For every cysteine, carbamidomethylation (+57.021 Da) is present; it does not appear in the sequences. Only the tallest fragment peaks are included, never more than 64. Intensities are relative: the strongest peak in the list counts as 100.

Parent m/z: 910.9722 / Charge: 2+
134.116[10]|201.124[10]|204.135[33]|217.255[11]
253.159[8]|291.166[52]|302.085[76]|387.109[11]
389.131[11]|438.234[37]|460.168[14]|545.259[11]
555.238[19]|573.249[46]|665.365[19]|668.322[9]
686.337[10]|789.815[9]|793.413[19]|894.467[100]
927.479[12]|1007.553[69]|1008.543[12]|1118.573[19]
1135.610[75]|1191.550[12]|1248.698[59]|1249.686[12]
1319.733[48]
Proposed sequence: LSGDEALQITQNLFSGK, 99%
Modifications: none
Molecular formula: C79H129N21O28
Matched intensity: 79%
Backbone bonds with an ion: 11 of 16
Taxon: Liquorilactobacillus hordei
Neutral mass: 1819.930 Da
What each peak is: 201.124 is b(2), 204.135 is y(2), 291.166 is y(3), 389.131 is internal-SGDE, 438.234 is y(4), 545.259 is a(6), 555.238 is b(6)-H2O, 573.249 is b(6), 665.365 is y(6), 668.322 is b(7)-H2O, 686.337 is b(7), 793.413 is y(7), 894.467 is y(8), 927.479 is b(9), 1007.553 is y(9), 1118.573 is y(10)-NH3, 1135.610 is y(10), 1248.698 is y(11), 1319.733 is y(12)

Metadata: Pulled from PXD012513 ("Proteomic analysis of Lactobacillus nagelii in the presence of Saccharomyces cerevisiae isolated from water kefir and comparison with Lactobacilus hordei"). Recorded for this sample: organism: Liquorilactobacillus hordei; strain: TMW 1.1822; material: whole culture cells; treatment: none (single culture); time: 10 hour; medium: water kefir medium. Protease used: trypsin. The measurements used Q Exactive HF as the mass spectrometer and HCD for fragmentation.